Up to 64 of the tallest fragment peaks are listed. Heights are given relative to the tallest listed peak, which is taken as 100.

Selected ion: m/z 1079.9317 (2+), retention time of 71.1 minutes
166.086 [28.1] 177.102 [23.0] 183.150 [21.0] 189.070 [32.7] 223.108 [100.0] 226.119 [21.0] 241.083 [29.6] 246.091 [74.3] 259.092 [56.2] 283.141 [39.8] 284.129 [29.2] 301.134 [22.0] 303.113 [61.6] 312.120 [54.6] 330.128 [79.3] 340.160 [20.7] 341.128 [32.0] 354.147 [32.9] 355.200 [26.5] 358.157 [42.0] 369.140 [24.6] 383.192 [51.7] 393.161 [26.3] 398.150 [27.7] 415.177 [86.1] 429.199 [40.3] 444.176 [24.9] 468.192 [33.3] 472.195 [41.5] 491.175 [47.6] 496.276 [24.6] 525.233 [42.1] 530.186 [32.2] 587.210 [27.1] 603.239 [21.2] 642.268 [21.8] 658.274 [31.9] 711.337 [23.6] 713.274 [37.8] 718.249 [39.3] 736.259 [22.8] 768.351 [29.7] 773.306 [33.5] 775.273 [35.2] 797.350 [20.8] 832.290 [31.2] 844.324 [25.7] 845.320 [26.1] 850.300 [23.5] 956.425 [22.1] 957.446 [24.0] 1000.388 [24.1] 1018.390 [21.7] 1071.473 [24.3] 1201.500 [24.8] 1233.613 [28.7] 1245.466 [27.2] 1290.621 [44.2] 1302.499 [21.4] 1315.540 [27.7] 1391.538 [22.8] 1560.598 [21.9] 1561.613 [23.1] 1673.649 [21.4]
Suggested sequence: EEAVGGPAGGMGGMGGMGGMGGMGF - 0.99
Mods: none | Explained intensity: 44% | Bonds covered: 14 of 24 | Precursor neutral mass: 2157.849 Da | Residues whose order the peaks leave open: G6-A8, G10-M11, G12-M14, G18-M20
Ion assignments: 223.108: y(2), 330.128: b(3), 246.091: int GGM, 303.113: int GGMG, 259.092: b(2), 312.120: b(3)-H2O, 525.233: b(6)-H2O, 429.199: b(4), 283.141: int GGPA, 713.274: y(8), 468.192: y(5), 354.147: y(3), 768.351: b(9), 241.083: b(2)-H2O, 166.086: y(1), 1315.540: b(16), 393.161: y(4)-H2O, 845.320: y(9) 13C, 844.324: y(9), 1201.500: b(14), 711.337: b(8), 956.425: b(11), 1673.649: y(20), 226.119: int GPA

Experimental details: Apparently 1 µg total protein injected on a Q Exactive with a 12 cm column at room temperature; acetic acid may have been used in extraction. Digest: trypsin. The method of fragmentation was HCD.